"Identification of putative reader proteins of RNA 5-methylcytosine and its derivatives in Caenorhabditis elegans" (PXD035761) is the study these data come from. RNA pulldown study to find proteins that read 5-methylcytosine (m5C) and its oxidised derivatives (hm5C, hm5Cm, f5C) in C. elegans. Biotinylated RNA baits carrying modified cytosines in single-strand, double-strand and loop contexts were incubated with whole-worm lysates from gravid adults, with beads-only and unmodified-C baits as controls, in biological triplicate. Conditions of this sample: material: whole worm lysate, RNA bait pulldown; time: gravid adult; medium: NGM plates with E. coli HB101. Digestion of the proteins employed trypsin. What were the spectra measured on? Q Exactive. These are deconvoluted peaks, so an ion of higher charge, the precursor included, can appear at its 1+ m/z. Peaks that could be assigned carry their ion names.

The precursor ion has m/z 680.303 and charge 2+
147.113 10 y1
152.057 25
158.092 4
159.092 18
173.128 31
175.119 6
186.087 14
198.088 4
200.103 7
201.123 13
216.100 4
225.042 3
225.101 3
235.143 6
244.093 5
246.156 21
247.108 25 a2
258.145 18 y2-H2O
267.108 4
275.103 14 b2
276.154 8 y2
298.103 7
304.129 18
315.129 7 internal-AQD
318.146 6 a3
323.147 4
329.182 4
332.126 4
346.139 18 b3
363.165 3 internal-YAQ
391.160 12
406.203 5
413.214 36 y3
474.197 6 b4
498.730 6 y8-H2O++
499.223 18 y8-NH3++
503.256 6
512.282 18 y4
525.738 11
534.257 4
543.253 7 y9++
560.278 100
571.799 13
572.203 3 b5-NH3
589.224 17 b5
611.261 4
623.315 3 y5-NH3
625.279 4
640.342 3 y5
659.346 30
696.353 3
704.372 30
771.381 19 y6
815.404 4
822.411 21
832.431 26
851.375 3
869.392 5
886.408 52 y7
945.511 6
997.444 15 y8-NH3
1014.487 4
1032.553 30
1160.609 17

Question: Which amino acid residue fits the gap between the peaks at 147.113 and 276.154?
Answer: Between the peaks lies a gap of 129.041, matching glutamate (E), for which the residue mass is 129.043.

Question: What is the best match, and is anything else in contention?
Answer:
#1 [-17.0265]-QYAQDMQVHEK | almost certain

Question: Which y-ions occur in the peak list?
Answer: y1, y2, y3, y4, y5, y6, y7 and y9.

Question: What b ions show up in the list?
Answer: b2, b3, b4 and b5.

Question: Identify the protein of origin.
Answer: ABC transporter domain-containing protein (abcf-1, Q19554), residues 315 to 325.

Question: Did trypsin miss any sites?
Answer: Missed cleavages: none.